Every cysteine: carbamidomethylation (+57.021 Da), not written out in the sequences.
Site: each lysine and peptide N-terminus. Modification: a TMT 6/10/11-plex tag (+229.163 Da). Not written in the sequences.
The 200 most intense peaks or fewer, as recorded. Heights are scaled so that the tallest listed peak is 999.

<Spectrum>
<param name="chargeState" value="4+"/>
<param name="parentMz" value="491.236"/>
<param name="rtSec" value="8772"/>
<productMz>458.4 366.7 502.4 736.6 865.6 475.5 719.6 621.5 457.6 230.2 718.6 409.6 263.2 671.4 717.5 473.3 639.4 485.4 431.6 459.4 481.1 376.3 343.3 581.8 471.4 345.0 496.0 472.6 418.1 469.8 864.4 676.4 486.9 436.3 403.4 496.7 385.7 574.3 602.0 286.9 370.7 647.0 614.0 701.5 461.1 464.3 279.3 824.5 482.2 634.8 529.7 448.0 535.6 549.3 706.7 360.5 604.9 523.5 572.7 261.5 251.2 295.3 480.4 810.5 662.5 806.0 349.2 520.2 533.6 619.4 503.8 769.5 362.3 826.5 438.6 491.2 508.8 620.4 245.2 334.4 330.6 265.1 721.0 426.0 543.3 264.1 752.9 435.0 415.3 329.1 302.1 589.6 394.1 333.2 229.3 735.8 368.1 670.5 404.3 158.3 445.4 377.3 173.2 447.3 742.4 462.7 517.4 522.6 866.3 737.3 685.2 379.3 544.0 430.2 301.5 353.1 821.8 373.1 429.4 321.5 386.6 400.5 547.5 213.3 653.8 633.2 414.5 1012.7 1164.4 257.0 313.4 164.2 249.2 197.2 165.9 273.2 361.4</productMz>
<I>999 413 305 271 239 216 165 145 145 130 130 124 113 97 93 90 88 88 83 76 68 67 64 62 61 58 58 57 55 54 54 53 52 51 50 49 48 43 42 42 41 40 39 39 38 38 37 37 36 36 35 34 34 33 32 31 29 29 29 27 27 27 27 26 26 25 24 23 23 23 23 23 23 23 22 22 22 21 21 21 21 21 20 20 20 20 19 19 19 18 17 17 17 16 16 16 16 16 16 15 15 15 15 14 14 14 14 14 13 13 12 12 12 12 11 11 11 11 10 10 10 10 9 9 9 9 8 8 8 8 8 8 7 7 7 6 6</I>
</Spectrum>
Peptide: IDYDEFLEFM[+15.9949]K with a calcium ion in place of two protons (+37.947 Da); the site is not settled
Match probability: 90%
Source protein: Troponin C, slow skeletal and cardiac muscles (Tnnc1, P19123)
Fragment assignments: 343.3: b1; 376.3: y1; 377.3: y1 13C; 458.4: b2; 459.4: b2 13C; 523.5: y2; 614.0: y7^2; 621.5: b3; 671.4: y8^2; 718.6: b4-H2O; 736.6: b4; 810.5: y10^2; 865.6: b5

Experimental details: The sample is from Mus musculus. Conditions of this sample: strain: Diversity Outbred; material: heart; mixed in run: 10 mice of ages 6, 12 and 18 months, both sexes. Proteins were digested with trypsin. Spectra from Orbitrap Fusion, fragmentation method CID. Fragment masses are of low resolution, good to about 0.5 m/z.